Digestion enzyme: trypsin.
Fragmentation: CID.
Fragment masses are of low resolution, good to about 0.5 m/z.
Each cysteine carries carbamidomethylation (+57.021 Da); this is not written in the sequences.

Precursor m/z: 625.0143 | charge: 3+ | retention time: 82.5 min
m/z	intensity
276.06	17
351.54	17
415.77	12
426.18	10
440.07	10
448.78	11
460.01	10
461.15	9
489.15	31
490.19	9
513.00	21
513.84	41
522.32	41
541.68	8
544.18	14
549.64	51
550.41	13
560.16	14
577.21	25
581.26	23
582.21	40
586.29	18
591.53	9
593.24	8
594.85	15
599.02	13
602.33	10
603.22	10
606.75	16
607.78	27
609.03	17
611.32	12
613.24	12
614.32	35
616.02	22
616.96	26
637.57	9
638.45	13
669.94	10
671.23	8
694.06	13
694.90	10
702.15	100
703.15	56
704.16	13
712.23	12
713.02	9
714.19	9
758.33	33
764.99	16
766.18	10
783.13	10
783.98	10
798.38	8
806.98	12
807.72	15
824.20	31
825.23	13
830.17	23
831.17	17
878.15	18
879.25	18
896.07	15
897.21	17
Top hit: EPPQFIALFQPM[Oxidation]VVLK
Match probability: 40%
Precursor neutral mass: 1872.021 Da
Peak annotations:
276.06	17	n/a
351.54	17	n/a
415.77	12	n/a
426.18	10	n/a
440.07	10	n/a
448.78	11	b8++
460.01	10	n/a
461.15	9	n/a
489.15	31	y8++
490.19	9	n/a
513.00	21	n/a
513.84	41	n/a
522.32	41	b9++
541.68	8	n/a
544.18	14	n/a
549.64	51	n/a
550.41	13	n/a
560.16	14	n/a
577.21	25	n/a
581.26	23	b5-H2O or y10++
582.21	40	b5-NH3
586.29	18	b10++
591.53	9	n/a
593.24	8	n/a
594.85	15	n/a
599.02	13	n/a
602.33	10	n/a
603.22	10	n/a
606.75	16	n/a
607.78	27	n/a
609.03	17	n/a
611.32	12	n/a
613.24	12	n/a
614.32	35	n/a
616.02	22	n/a
616.96	26	n/a
637.57	9	n/a
638.45	13	n/a
669.94	10	n/a
671.23	8	n/a
694.06	13	n/a
694.90	10	n/a
702.15	100	y6
703.15	56	y6 isotope
704.16	13	n/a
712.23	12	b6
713.02	9	n/a
714.19	9	n/a
758.33	33	b13++
764.99	16	n/a
766.18	10	n/a
783.13	10	n/a
783.98	10	n/a
798.38	8	n/a
806.98	12	n/a
807.72	15	b14++
824.20	31	y14++
825.23	13	n/a
830.17	23	n/a
831.17	17	n/a
878.15	18	n/a
879.25	18	n/a
896.07	15	n/a
897.21	17	n/a